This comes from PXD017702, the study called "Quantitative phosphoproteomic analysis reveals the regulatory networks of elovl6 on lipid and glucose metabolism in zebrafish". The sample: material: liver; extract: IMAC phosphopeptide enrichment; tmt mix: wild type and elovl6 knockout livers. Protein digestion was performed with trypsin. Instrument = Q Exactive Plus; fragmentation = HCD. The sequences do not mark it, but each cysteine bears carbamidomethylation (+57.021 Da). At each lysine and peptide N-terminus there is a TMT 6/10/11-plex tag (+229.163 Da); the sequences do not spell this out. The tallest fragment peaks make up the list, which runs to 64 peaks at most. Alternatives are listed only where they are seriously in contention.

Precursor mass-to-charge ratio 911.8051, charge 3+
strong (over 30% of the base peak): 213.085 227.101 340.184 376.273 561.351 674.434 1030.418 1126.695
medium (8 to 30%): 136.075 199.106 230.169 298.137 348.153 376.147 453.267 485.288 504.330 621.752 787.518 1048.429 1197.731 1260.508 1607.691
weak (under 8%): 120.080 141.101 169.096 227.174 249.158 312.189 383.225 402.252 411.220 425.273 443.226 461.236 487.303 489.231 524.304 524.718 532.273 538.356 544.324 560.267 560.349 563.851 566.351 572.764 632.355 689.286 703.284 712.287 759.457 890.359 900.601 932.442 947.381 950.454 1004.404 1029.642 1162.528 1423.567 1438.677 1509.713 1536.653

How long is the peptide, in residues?
The peptide has 20 residues.

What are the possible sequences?
#1 ATT(+79.97)FCGTPDYIAPEILLGQK	very likely

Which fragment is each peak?
120.08 [imm. F]; 136.08 [imm. Y]; 141.10 [int. AP-CO]; 169.10 [int. AP]; 199.11 [int. TP]; 213.09 [int. PD]; 227.10 [int. PE]; 227.17 [int. IL]; 230.17 [intact tag]; 298.14 [int. APE]; 340.18 [int. PEI]; 376.15 [int. PDY]; 376.27 [y1]; 402.25 [b2]; 411.22 [int. IAPE]; 453.27 [int. PEIL]; 485.29 [b3-H3PO4]; 487.30 [y2-NH3]; 489.23 [int. PDYI]; 504.33 [y2]; 544.32 [y3-NH3]; 560.27 [int. PDYIA]; 561.35 [y3]; 563.85 [y8++]; 566.35 [int. PEILL]; 632.36 [b4-H3PO4]; 674.43 [y4]; 787.52 [y5]; 890.36 [b5]; 900.60 [y6]; 947.38 [b6]; 950.45 [b7-H3PO4]; 1029.64 [y7]; 1030.42 [b7-H2O]; 1048.43 [b7]; 1126.70 [y8]; 1162.53 [b9-H3PO4]; 1197.73 [y9]; 1260.51 [b9]; 1423.57 [b10]; 1438.68 [b11-H3PO4]; 1509.71 [b12-H3PO4]; 1536.65 [b11]; 1607.69 [b12]

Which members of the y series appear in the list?
y1, y2, y3, y4, y5, y6, y7, y8 and y9.